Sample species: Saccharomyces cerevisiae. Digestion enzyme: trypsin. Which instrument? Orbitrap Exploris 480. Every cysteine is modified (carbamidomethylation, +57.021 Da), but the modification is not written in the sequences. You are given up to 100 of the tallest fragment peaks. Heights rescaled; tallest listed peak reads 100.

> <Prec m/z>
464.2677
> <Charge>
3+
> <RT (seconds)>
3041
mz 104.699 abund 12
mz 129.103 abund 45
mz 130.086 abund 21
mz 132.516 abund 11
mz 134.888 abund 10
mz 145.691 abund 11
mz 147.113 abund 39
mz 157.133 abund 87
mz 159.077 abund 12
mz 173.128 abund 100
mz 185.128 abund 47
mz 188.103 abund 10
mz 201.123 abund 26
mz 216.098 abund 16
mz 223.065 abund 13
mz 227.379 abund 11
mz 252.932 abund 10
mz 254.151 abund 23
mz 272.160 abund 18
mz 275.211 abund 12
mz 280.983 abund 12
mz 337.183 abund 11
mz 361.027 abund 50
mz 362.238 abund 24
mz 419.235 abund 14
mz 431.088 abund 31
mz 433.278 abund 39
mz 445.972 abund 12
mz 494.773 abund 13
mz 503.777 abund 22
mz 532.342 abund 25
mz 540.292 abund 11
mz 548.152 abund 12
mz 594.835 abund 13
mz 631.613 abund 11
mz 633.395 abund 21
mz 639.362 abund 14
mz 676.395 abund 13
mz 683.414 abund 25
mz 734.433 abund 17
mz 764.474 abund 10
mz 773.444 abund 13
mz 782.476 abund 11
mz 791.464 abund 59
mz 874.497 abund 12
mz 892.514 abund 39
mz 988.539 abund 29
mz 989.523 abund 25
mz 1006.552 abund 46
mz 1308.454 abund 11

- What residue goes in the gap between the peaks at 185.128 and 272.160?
  Observed difference: 87.032. Matching residue: serine (S). Residue mass: 87.032.

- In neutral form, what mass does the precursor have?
  Subtract 1.00728 from the m/z and multiply the result by 3: 1389.781 Da.

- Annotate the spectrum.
  * 129.103 = y1-H2O
* 130.086 = y1-NH3
* 147.113 = y1
* 157.133 = a2
* 159.077 = int. AS
* 173.128 = int. SI-CO
* 185.128 = b2
* 188.103 = int. NT-CO
* 201.123 = int. SI
* 216.098 = int. NT
* 254.151 = b3-H2O
* 272.160 = b3
* 275.211 = y2
* 362.238 = y3
* 433.278 = y4
* 494.773 = y10-H2O++
* 503.777 = y10++
* 532.342 = y5
* 594.835 = y12-H2O++
* 633.395 = y6
* 639.362 = y13++
* 734.433 = y7
* 773.444 = y8-H2O
* 791.464 = y8
* 874.497 = y9-H2O
* 892.514 = y9
* 988.539 = y10-H2O
* 989.523 = y10-NH3
* 1006.552 = y10

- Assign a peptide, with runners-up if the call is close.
  LASINTGTTVASKK [very high, 99%]

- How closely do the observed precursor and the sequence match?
  Using the theoretical m/z of 464.2682, one obtains an error of -1.1 ppm.

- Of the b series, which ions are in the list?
  b2 and b3.